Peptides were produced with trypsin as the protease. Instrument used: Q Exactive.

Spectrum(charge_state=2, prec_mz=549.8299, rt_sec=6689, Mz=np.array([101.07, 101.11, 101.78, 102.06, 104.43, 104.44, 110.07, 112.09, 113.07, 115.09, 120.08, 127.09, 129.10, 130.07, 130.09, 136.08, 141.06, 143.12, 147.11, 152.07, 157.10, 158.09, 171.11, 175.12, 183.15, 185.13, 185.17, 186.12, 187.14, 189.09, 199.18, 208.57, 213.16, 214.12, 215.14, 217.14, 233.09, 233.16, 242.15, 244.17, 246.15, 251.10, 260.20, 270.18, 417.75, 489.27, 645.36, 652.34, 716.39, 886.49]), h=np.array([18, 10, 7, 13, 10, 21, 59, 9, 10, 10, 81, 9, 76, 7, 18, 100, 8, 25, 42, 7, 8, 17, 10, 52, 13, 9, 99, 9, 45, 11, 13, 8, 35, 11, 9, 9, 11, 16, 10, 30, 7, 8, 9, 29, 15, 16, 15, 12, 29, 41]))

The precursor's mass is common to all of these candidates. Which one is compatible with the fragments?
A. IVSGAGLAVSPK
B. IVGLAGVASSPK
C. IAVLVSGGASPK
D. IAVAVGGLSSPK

Selected: B, IVGLAGVASSPK. Tally of matched b and y ions: 4 for A, 7 for B, 3 for C and 4 for D.

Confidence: high, 99%
Explained peaks:
  101.11 immonium K
  129.10 y1-H2O
  130.09 y1-NH3
  147.11 y1
  185.17 a2
  213.16 b2
  242.15 internal-GLA
  244.17 y2
  270.18 b3
  645.36 y7
  716.39 y8
  886.49 y10